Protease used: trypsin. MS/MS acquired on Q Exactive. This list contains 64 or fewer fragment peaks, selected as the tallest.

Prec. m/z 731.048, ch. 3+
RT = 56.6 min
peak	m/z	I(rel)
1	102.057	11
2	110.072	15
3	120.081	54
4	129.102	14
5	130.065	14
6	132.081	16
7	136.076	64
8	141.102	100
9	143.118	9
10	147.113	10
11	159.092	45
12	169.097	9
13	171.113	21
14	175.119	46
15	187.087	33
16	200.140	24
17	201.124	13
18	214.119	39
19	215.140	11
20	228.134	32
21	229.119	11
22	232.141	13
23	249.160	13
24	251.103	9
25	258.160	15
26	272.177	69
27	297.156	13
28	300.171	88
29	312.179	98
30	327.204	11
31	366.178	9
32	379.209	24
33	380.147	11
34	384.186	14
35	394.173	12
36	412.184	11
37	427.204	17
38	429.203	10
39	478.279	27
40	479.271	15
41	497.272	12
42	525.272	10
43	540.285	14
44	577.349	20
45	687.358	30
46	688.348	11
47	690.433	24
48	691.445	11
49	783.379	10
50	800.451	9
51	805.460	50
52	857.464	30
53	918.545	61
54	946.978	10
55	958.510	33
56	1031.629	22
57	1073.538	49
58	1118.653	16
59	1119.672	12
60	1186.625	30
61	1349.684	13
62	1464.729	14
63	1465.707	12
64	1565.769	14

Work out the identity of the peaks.
110.07: Imm-H
120.08: Imm-F
136.08: Imm-Y
159.09: Imm-W
175.12: y_1
201.12: internal-LD-CO
214.12: internal-VN
215.14: internal-LT
229.12: internal-LD
272.18: a_2
300.17: b_2
312.18: y_2
327.20: internal-VNL
366.18: internal-LDH
380.15: internal-TDY
427.20: y_3
540.29: y_4
687.36: y_5
783.38: y_13++
800.45: y_6
857.46: y_7
958.51: y_8
1073.54: y_9
1186.63: y_10
1349.68: y_11
1464.73: y_12
1565.77: y_13

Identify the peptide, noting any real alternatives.
LWVNLTDYLDTGLFLDHR 0.99
Likely interfering peptide: LGGNSLLDLVVFGR (2+, m/z 730.42): b_2 171.11, b_3 228.13, y_2 232.14, y_3 379.21, y_4 478.28, y_5 577.35, y_6 690.43, y_7 805.46, y_8 918.55, y_9 1031.63, y_10 1118.65